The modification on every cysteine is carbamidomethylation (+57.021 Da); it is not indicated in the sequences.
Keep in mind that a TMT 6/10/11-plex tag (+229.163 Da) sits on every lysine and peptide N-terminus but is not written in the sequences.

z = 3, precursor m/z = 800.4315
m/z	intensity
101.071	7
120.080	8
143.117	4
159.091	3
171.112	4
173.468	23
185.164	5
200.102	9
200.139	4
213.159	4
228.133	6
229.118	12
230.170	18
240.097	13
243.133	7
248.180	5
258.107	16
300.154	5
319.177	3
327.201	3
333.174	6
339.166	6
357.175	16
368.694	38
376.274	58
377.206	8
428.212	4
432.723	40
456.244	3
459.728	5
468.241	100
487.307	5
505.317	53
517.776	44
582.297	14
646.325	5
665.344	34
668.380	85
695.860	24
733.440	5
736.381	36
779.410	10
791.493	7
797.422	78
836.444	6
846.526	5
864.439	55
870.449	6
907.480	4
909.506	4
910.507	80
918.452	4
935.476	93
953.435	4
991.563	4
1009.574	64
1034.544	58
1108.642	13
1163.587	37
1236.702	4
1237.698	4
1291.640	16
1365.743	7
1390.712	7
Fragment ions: 376.274 = y(1) | 505.317 = y(2) | 668.380 = y(3) | 797.422 = y(4) | 910.507 = y(5) | 1009.574 = y(6) | 1108.642 = y(7) | 1236.702 = y(8) | 1365.743 = y(9) | 665.344 = b(4) | 736.381 = b(5) | 864.439 = b(6) | 935.476 = b(7) | 1034.544 = b(8) | 1163.587 = b(9) | 1291.640 = b(10) | 1390.712 = b(11) | 487.307 = y(2)-H2O | 779.410 = y(4)-H2O | 991.563 = y(6)-H2O | 918.452 = b(7)-NH3 | 836.444 = a(6) | 907.480 = a(7) | 143.117 = int(AV-CO) | 171.112 = int(AV) | 185.164 = int(VL-CO) | 200.102 = int(AQ) | 200.139 = int(QV-CO) | 213.159 = int(VL) | 228.133 = int(QV) | 229.118 = int(VE) | 240.097 = int(EQ-H2O) | 243.133 = int(LE) | 258.107 = int(EQ) | 300.154 = int(AVE) | 327.201 = int(QVV) | 339.166 = int(VEQ-H2O) | 357.175 = int(VEQ) | 428.212 = int(QAVE) | 456.244 = int(VEQV) | 101.071 = Imm-Q | 120.080 = Imm-F | 230.170 = cleaved tag | 1237.698 = y(8)+i
First choice: SNSFAQAVEQVVLEYEK (confidence 99%)
Mods: only the fixed ones | Precursor error: -2.5 ppm | Share of listed intensity explained: 74% | Cleavages seen: 13 of 16 | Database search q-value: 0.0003 | Source protein: Putative kinesin family protein (CTHT_0004430, G0RZW3) | Protein positions: 552-568 | Protein's organism: Chaetomium thermophilum | Measured neutral mass: 2398.273 Da | Order not shown by the fragments: S1-F4

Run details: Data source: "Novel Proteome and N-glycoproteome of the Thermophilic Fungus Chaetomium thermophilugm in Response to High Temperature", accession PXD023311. Species: Thermochaetoides thermophila. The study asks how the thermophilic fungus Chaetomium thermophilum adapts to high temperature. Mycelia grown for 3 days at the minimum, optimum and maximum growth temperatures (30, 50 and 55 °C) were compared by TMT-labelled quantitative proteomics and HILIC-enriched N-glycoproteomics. Experimental condition: strain: CGMCC 3.17990; material: mycelium; medium: CCM medium; time: 3 days growth; temperature: 30, 50 and 55 °C mixed in one TMT set; fraction: 18. Proteolysis: trypsin. Recorded with HCD fragmentation (instrument: Q Exactive Plus).